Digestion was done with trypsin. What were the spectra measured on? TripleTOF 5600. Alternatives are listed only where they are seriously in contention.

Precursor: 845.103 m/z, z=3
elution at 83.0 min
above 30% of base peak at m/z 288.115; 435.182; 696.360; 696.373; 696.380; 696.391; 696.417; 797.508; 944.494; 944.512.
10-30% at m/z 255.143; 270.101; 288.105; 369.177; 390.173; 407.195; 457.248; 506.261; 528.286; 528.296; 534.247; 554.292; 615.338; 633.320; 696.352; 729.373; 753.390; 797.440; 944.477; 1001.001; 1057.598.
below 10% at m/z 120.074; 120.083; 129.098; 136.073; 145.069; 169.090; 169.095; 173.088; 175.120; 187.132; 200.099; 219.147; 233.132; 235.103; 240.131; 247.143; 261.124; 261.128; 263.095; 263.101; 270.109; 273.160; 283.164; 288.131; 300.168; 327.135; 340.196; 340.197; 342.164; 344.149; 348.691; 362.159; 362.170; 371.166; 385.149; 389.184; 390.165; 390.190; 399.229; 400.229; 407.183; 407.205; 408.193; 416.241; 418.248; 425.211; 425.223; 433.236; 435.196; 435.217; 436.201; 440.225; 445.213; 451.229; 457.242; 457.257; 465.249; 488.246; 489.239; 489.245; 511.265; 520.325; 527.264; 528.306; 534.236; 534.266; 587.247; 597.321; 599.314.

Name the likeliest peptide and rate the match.
ATDFVVDGPGKLEM[Oxidation]IFTPAAGGAPR (0.99)

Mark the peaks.
696.380 -> y8, 435.182 -> b4, 288.115 -> b3, 944.494 -> y10, 255.143 -> y2-NH3, 369.177 -> int VDGP, 457.248 -> y5, 506.261 -> a5, 528.286 -> y6, 534.247 -> b5, 633.320 -> b6, 797.440 -> y9, 1057.598 -> y11, 120.083 -> imm. F, 175.120 -> y1, 240.131 -> int PAA, 270.109 -> b3-H2O, 300.168 -> y7++, 340.197 -> int GPGK, 348.691 -> y8++, 362.170 -> int DFV, 390.165 -> int LEM[Oxidation], 400.229 -> y4, 408.193 -> int M[Oxidation]IF, 425.211 -> int PAAGGA, 440.225 -> y5-NH3, 511.265 -> y6-NH3